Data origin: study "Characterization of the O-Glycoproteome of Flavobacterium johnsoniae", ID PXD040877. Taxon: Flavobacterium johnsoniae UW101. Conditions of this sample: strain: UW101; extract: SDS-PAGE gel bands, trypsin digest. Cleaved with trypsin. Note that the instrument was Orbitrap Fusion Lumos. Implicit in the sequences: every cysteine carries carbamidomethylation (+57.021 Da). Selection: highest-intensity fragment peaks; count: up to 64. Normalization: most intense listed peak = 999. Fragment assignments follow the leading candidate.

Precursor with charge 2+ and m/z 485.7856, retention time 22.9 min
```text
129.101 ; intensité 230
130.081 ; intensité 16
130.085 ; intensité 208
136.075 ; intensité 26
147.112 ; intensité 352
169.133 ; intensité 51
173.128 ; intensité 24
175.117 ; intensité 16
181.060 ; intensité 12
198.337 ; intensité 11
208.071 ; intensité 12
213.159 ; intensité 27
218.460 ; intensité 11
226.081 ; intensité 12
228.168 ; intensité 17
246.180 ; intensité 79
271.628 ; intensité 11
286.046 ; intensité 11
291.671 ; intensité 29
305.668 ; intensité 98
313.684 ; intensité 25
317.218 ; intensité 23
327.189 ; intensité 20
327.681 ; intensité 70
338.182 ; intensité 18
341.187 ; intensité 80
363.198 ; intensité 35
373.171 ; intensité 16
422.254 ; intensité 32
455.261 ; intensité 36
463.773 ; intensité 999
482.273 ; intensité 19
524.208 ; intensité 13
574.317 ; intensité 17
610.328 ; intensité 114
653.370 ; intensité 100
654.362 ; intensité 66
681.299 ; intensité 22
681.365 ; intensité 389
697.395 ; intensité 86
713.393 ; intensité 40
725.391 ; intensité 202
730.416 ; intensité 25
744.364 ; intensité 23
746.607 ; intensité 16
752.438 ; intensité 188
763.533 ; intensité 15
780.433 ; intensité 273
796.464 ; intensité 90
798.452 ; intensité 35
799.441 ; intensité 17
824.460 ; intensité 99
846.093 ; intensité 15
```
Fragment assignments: y1-H2O (129.101) | y1-NH3 (130.085) | y1 (147.112) | a2 (213.159) | y2-H2O (228.168) | y2 (246.180) | y3 (317.218) | b5²⁺ (327.681) | b6²⁺ (363.198) | y7²⁺ (422.254) | y5 (574.317) | a6 (697.395) | y6-NH3 (713.393) | b6 (725.391) | y6 (730.416) | a7 (796.464) | b7 (824.460)
Best candidate: [+26.0157]-TLREQAVK
Est. probability: 0.85
Other possibilities: -
Modified residues: an acetaldehyde adduct on the N-terminus; Calculated monoisotopic mass: 969.5607 Da; Mass error: -4.2 ppm; Intensity explained: 37%; Backbone bonds with an ion: 6 of 7; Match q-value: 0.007; Protein: cytochrome-c oxidase (Fjoh_2537, A5FGW0); Residues: 663-670; Organism: Flavobacterium johnsoniae; Measured neutral mass: 969.557 Da